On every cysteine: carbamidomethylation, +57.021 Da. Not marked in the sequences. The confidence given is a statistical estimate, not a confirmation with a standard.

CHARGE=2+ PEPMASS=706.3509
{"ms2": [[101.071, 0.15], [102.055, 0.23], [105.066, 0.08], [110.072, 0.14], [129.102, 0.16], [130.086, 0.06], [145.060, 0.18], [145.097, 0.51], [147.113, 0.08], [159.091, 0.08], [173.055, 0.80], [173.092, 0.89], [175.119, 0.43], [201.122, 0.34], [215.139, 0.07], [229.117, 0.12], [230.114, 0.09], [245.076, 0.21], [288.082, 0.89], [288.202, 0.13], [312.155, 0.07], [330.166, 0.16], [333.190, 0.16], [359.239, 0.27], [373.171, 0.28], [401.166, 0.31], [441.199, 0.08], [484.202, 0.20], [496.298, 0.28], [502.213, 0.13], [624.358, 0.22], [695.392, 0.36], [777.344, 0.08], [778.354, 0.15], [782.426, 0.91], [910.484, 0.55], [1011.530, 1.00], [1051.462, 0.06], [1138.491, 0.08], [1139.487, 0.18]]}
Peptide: (carb)-EDITQSAQHALR
Estimated confidence: secure
PTMs: carbamylation on the N-terminus | Calculated monoisotopic mass: 1410.6852 Da | Precursor error: +1.5 ppm | Matched intensity: 74% | Bond coverage: 11 of 11 | Organism: Homo sapiens | Neutral mass: 1410.687 Da | Residues the ladder does not order: none
Fragment assignments: 1011.530 (y9); 782.426 (y7); 288.082 (b2); 173.055 (b1); 910.484 (y8); 175.119 (y1); 695.392 (y6); 201.122 (internal DI-CO); 401.166 (b3); 373.171 (a3); 496.298 (y4); 359.239 (y3); 102.055 (imm E); 624.358 (y5); 484.202 (b4-H2O); 145.060 (a1); 330.166 (internal DIT); 101.071 (imm Q); 110.072 (imm H); 502.213 (b4); 288.202 (y2); 229.117 (internal DI); 230.114 (internal TQ); 215.139 (internal IT); 312.155 (internal DIT-H2O)

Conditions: Sample species: Homo sapiens. The sample: material: cultured cells; fraction: HILIC fraction 12. Proteins were subjected to digestion with trypsin. The fragmentation method was HCD.